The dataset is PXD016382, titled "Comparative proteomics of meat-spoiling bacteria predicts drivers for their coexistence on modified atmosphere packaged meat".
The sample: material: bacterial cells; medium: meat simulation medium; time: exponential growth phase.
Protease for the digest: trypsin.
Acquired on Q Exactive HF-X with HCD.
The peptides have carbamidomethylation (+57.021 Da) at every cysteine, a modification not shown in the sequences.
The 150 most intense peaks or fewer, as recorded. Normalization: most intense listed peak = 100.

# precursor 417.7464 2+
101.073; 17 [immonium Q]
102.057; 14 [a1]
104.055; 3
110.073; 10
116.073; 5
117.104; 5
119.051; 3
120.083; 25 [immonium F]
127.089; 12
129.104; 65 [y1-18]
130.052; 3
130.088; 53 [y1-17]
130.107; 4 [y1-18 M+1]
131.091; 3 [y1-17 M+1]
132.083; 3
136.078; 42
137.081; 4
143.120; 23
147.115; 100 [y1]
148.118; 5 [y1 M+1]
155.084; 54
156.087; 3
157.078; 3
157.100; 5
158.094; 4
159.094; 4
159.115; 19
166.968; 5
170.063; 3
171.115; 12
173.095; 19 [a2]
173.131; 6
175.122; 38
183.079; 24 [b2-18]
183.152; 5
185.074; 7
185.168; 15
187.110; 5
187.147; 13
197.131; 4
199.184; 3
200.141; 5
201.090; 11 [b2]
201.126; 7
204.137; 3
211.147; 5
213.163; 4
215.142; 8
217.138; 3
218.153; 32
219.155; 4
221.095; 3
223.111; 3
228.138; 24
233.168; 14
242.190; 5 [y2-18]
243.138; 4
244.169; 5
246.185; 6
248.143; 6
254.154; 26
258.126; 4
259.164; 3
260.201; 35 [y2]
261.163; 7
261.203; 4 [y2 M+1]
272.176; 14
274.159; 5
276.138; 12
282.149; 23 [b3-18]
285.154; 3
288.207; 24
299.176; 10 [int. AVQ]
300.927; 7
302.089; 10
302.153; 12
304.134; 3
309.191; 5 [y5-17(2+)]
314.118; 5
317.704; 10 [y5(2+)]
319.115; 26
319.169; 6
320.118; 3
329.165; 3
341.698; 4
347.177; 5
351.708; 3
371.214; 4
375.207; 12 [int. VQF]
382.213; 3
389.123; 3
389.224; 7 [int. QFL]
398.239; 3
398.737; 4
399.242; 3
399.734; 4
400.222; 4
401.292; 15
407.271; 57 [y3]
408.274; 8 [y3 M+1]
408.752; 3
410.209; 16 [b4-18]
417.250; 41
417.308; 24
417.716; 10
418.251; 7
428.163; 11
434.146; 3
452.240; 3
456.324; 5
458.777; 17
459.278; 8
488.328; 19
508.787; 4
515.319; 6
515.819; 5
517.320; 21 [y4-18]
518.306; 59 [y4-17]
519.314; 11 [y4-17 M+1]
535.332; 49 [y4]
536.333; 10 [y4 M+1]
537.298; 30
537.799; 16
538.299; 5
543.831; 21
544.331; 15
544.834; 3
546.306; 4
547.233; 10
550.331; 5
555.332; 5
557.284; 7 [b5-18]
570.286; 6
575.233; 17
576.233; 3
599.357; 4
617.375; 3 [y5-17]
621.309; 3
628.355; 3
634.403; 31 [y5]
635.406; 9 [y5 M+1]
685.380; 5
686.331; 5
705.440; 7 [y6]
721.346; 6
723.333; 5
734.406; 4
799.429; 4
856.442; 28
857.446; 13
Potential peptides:
1. EAVQFLK: 0.99
Chemical formula: C39H63N9O11
Error: +16.2 ppm
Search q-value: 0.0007
From protein: Octanoyl-[GcvH]:protein N-octanoyltransferase (lipL, A0A2X0QNN1)
Observed mass: 833.478 Da
Stretches of unproven order: none